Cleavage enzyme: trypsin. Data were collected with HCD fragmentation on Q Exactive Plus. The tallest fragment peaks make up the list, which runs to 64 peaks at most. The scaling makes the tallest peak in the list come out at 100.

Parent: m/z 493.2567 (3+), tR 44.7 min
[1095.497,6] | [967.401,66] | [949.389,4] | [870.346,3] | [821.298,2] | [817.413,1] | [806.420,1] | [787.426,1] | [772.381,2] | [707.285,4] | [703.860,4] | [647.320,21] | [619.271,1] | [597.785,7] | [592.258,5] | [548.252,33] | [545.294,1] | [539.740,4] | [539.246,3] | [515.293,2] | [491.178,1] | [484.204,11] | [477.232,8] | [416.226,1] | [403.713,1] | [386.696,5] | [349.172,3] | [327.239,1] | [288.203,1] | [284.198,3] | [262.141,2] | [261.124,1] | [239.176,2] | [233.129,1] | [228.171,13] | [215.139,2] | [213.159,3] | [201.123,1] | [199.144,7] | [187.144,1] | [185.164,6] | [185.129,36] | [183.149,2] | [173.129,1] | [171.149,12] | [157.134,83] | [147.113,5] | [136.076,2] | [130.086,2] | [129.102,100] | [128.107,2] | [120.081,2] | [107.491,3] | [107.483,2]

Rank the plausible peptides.
ALVVKPYDDGASDK - 0.99

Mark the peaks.
147.113 y1, 262.141 y2, 349.172 y3, 477.232 y5, 592.258 y6, 707.285 y7, 870.346 y8, 967.401 y9, 484.204 y9^2, 1095.497 y10, 548.252 y10^2, 597.785 y11^2, 647.320 y12^2, 703.860 y13^2, 185.129 b2, 284.198 b3, 129.102 y1-H2O, 130.086 y1-NH3, 949.389 y9-H2O, 539.246 y10-H2O^2, 539.740 y10-NH3^2, 157.134 a2, 171.149 int. VV-CO, 185.164 int. LV-CO, 199.144 int. VV, 213.159 int. LV, 228.171 int. VK, 233.129 int. PY-CO, 261.124 int. PY, 327.239 int. VVK, 491.178 int. PYDD, 136.076 imm. Y

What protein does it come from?
Large ribosomal subunit protein eL27 (WBGene00281659, A0A2A6BIG3, Pristionchus pacificus), residues 545 to 558.

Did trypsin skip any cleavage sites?
None.

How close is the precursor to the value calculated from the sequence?
Error in ppm: +1.5 (calculated m/z 493.2560).

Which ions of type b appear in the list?
b2 and b3.